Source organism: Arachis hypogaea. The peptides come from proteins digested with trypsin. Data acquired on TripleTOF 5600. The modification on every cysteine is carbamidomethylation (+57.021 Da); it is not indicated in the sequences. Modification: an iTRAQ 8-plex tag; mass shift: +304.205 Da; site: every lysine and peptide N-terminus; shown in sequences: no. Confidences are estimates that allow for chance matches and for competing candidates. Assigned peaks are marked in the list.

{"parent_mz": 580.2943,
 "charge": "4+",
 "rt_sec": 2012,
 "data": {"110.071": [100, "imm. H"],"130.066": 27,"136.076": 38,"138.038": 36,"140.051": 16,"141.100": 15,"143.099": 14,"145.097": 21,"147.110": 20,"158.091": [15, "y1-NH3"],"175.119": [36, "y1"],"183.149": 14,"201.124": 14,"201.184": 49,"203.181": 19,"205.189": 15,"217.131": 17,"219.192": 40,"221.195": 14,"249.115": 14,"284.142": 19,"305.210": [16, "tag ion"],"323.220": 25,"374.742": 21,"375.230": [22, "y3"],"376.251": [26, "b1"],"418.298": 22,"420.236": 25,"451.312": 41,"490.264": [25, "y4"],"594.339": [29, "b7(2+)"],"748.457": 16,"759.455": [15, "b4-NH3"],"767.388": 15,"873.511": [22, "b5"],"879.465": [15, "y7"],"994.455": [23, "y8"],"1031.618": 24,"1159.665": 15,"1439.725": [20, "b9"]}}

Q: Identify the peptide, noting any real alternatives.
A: ARPFPWQHDLFEDSLR, 0.99

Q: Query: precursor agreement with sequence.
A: By calculation the m/z is 580.3050, which means an error of -18.5 ppm.

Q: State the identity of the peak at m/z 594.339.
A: m/z: 594.339 | Ion: b7(2+) | Description: the first 7 residues (ARPFPWQ), charge 2+

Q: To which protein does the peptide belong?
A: RRM domain-containing protein (Ahy_A03g011316, A0A445DQD6), residues 77 to 92.

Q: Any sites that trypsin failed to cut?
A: Zero missed sites.